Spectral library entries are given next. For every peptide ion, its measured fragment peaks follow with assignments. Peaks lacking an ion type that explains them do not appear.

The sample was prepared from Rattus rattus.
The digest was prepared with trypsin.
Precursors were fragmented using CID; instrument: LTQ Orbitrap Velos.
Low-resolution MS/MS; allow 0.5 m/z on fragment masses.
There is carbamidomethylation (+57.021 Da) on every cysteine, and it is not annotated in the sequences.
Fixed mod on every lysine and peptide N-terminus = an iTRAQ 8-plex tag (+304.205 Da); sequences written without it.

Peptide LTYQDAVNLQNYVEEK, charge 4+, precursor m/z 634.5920
{418.37, 23} b1
{451.39, 53} y1
{498.88, 37} b6^2+
{501.31, 14} b2-H2O
{519.33, 21} b2
{580.37, 44} y2
{581.42, 10} y2 13C
{605.48, 11} b8^2+
{607.49, 25} y7^2+
{662.09, 40} b9^2+
{663.91, 9} y8^2+
{682.46, 15} b3
{709.47, 100} y3
{710.45, 24} y3 13C
{721.13, 47} y9^2+
{770.66, 32} y10^2+
{783.19, 18} b11^2+
{808.54, 24} y4
{863.90, 37} y12^2+
{864.78, 75} b12^2+
{914.31, 26} b13^2+
{925.59, 12} b5
{927.70, 10} y13^2+
{996.61, 25} b6
{997.61, 10} b6 13C
{1095.62, 12} b7
Est. probability: 0.99

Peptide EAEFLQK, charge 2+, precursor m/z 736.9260
{434.34, 80} b1
{451.41, 60} y1
{505.32, 38} b2
{561.49, 14} y2-H2O
{562.39, 24} y2-NH3
{634.42, 79} b3
{635.44, 17} b3 13C
{692.53, 34} y3
{753.51, 16} a4
{781.51, 65} b4
{782.54, 17} b4 13C
{839.63, 55} y4
{840.60, 17} y4 13C
{894.55, 54} b5
{895.54, 18} b5 13C
{968.66, 34} y5
{1022.63, 64} b6
{1023.59, 27} b6 13C
{1039.68, 100} y6
{1040.67, 49} y6 13C
Est. probability: 0.90

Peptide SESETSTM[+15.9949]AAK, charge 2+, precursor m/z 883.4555
{451.33, 100} y1
{521.27, 81} b2
{737.41, 93} b4
{820.44, 33} b5-H2O
{925.44, 37} b6
{928.59, 35} y6
{1008.60, 44} b7-H2O
{1029.56, 58} y7
{1245.60, 38} y9
{1315.66, 61} b10
{1316.55, 34} b10 13C
Est. probability: 0.99

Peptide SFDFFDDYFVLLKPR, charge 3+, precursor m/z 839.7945
{272.21, 25} y2
{392.32, 11} b1
{654.39, 45} b3
{655.38, 11} b3 13C
{670.62, 34} y8^2+
{704.52, 88} y3
{705.52, 22} y3 13C
{727.87, 15} y9^2+
{801.54, 26} b4
{802.49, 16} b4 13C
{817.62, 84} y4
{818.72, 26} y4 13C
{930.70, 100} y5
{931.75, 39} y5 13C
{948.58, 15} b5
{1029.77, 53} y6
{1030.75, 26} y6 13C
{1063.57, 27} b6 or y14^2+
{1123.86, 25} b13^2+
{1176.91, 26} y7
{1178.59, 81} b7
{1179.49, 53} b7 13C
{1341.58, 46} b8
{1342.55, 27} b8 13C
{1488.59, 16} b9
{1489.65, 18} b9 13C
Est. probability: 0.99

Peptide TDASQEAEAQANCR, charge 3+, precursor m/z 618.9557
{449.30, 41} y3
{450.31, 8} y3 13C
{460.01, 9} y8^2+
{468.87, 35} b6^2+
{504.40, 43} b7^2+
{520.20, 33} y4
{559.87, 14} b8-H2O^2+
{568.86, 60} b8^2+
{592.30, 14} b3
{631.17, 4} y5-NH3
{648.16, 30} y5
{649.14, 8} y5 13C
{668.11, 9} b10^2+ or y12^2+
{679.22, 7} b4
{702.14, 5} y6-NH3
{703.83, 100} b11^2+
{719.16, 23} y6
{720.15, 7} y6 13C
{760.84, 5} b12^2+
{807.18, 14} b5
{840.85, 15} b13^2+
{848.10, 11} y7
{849.09, 4} y7 13C
{936.10, 19} b6
{937.11, 6} b6 13C
{1007.17, 8} b7
Est. probability: 0.99

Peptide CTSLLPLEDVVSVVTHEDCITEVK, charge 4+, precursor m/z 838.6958
{451.34, 100} y1
{452.34, 18} y1 13C
{550.37, 92} y2
{551.37, 19} y2 13C
{679.48, 41} y3
{680.47, 12} y3 13C
{717.14, 21} b10^2+
{766.63, 25} b11^2+ or b4
{780.52, 64} y4
{781.58, 21} y4 13C
{850.73, 18} b13-H2O^2+
{858.53, 16} y12-H2O^2+
{879.57, 40} b5
{880.51, 14} b5 13C
{909.34, 12} b14^2+
{959.77, 17} b15^2+
{1092.83, 12} b17^2+
{1150.42, 36} b18^2+
{1230.40, 58} b19^2+
{1286.97, 50} b20^2+
{1402.00, 9} b22^2+
Est. probability: 0.99